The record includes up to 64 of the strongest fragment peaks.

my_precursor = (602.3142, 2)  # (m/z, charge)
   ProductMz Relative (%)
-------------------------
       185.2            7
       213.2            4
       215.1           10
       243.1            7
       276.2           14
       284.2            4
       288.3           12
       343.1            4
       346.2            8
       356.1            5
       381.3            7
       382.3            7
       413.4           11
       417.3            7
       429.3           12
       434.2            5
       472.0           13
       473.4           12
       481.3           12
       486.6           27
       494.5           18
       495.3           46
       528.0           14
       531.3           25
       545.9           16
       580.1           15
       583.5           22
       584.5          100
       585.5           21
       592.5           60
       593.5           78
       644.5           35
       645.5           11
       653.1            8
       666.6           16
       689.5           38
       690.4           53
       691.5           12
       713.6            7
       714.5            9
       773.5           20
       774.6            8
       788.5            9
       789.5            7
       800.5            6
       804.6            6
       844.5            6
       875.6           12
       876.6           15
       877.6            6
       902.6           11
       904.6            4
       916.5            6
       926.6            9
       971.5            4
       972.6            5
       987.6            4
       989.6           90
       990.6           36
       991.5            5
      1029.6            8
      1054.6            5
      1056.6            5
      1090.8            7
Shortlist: {"LTSEEINELR": 0.99}
Mods: none; Chemical formula: C50H86N14O20; Mass error: -0.4 ppm; Explained intensity: 41%; Backbone bonds with an ion: 9 of 9; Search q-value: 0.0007; Measured neutral mass: 1202.614 Da; Residues the ladder does not order: none
Matched peaks:
215.1 b2
284.2 b3-H2O
288.3 y2
413.4 b4-H2O
417.3 y3
495.3 y8^2+
531.3 y4
545.9 y9^2+
593.5 precursor-H2O^2+
644.5 y5
645.5 y5 isotope
773.5 y6
774.6 y6 isotope
902.6 y7
916.5 b8
971.5 y8-H2O
972.6 y8-NH3
989.6 y8
990.6 y8 isotope
1029.6 b9
1090.8 y9

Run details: Sample: Populus tremula x Populus alba. The sample: strain: INRA 717-1B4; material: leaf; extract: chitin bead affinity pull-down, SDS-PAGE gel slice in-gel tryptic digest. The sample was digested using trypsin. The mass spectrometer used for acquisition was LTQ Orbitrap Velos. Low-resolution MS/MS; allow 0.5 m/z on fragment masses.